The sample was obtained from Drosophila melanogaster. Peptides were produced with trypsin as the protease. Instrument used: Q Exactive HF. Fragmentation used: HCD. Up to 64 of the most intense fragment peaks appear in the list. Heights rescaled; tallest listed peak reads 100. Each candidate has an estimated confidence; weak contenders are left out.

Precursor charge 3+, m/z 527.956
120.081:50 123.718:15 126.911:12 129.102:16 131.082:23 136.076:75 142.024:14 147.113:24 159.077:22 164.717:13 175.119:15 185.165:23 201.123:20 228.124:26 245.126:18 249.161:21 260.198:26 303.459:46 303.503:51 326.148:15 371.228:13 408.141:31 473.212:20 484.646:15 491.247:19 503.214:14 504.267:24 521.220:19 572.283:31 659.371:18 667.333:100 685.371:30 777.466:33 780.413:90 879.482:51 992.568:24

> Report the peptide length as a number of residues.
The peptide is 15 residues long.

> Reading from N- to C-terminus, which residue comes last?
K = lysine.

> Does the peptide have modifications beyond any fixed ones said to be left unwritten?
No, nothing to report.

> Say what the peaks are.
120.081  imm. F
129.102  y1-H2O
131.082  a2
136.076  imm. Y
147.113  y1
159.077  b2
260.198  y2
326.148  b5-H2O
371.228  y3-H2O
408.141  int YDE
473.212  b6-H2O
491.247  int VLYD
504.267  y4
572.283  b7-H2O
667.333  y5
685.371  b8-H2O
780.413  y6
879.482  y7
992.568  y8

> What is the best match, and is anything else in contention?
{"GTGGAFVLVLYDEIK": 0.99}

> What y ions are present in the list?
y1, y2, y4, y5, y6, y7 and y8.

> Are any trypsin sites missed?
Zero missed sites.

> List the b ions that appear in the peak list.
b2.

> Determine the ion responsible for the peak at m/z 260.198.
m/z 260.198 represents y2, namely the last 2 residues (IK), charge 1+.